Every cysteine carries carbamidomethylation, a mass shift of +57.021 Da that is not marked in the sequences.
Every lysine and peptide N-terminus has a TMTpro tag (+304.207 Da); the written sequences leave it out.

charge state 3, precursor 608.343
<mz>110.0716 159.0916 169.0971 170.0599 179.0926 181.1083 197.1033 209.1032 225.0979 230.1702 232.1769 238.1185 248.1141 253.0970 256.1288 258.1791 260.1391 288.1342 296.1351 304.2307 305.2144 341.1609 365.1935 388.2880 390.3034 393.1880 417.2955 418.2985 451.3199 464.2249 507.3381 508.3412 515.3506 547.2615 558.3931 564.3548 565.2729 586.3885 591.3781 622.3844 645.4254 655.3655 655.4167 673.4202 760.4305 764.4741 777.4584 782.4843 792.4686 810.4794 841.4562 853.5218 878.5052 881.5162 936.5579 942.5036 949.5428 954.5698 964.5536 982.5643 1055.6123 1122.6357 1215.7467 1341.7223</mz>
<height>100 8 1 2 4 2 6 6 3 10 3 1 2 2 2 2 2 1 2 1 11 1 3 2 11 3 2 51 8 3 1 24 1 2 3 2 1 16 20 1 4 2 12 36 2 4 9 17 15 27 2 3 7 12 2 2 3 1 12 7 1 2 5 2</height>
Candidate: LPASHATWM[+15.9949]GK
Estimated probability: 99%
Mods: oxidation on M9
Formula: C70[13C]14H133N17[15N]4O21S
Share of listed intensity explained: 86%
From protein: Xaa-Pro dipeptidase (PEPD, P12955)
Position in protein: 100-110
Taxon: Homo sapiens
Stretches of unproven order: W8-M9
Assigned peaks:
* 110.0716 = immonium H
* 159.0916 = immonium W
* 169.0971 = PA internal
* 181.1083 = HA-CO internal
* 197.1033 = SH-CO internal
* 209.1032 = HA internal
* 225.0979 = SH internal
* 238.1185 = PAS-H2O internal
* 256.1288 = PAS internal
* 260.1391 = TW-CO internal
* 288.1342 = TW internal
* 296.1351 = ASH internal
* 305.2144 = tag ion
* 390.3034 = a1
* 393.1880 = PASH internal
* 418.2985 = b1
* 451.3199 = y1
* 464.2249 = PASHA internal
* 508.3412 = y2
* 515.3506 = b2
* 558.3931 = a3
* 565.2729 = PASHAT internal
* 586.3885 = b3
* 591.3781 = y3-CH4SO
* 645.4254 = a4
* 673.4202 = b4
* 777.4584 = y4-CH4SO
* 782.4843 = a5
* 792.4686 = b5-H2O
* 810.4794 = b5
* 841.4562 = y4
* 853.5218 = a6
* 878.5052 = y5-CH4SO
* 881.5162 = b6
* 942.5036 = y5
* 949.5428 = y6-CH4SO
* 954.5698 = a7
* 964.5536 = b7-H2O
* 982.5643 = b7
* 1341.7223 = y10-CH4SO

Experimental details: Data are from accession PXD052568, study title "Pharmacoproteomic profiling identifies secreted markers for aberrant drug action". This one is from Homo sapiens. Peptides were produced with trypsin as the protease.